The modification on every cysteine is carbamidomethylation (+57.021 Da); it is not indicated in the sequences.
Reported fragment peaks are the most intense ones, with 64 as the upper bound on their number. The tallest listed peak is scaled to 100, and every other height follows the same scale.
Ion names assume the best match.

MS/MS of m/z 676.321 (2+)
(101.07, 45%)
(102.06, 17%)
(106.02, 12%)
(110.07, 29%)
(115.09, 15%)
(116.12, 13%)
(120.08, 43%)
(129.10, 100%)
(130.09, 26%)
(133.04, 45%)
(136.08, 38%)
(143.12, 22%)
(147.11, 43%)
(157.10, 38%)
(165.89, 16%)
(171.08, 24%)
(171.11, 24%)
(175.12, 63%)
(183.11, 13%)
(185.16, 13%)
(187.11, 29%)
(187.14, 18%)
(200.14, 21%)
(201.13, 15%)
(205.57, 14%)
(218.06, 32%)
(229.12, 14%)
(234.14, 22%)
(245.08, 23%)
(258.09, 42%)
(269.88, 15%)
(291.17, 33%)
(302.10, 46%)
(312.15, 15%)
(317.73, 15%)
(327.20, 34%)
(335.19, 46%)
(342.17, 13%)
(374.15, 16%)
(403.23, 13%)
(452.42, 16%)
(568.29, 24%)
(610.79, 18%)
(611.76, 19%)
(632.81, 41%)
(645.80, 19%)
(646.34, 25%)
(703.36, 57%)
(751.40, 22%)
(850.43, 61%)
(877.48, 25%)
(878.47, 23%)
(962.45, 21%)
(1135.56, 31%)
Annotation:
m/z 147.11: y1
m/z 234.14: y2
m/z 335.19: y3
m/z 646.34: y6
m/z 703.36: y7
m/z 850.43: y8
m/z 157.10: b2
m/z 374.15: b4
m/z 130.09: y1-NH3
m/z 129.10: a2
m/z 312.15: int(PDV)
m/z 101.07: immonium Q
m/z 120.08: immonium F
m/z 133.04: immonium C(cam)
Suggested sequence: GVGCQFGPDVTSK
ID confidence: confident
Runners-up: none
Chemical formula: C57H90N16O20S
Backbone bonds with an ion: 8 of 12
Precursor neutral mass: 1350.627 Da
Residues the ladder does not order: G1-V2, G3-C4, P8-V10

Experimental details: Apparently 1 µg total protein injected on a Q Exactive with a 12 cm column at room temperature; acetic acid may have been used in extraction. Digestion: trypsin. Which fragmentation method? HCD.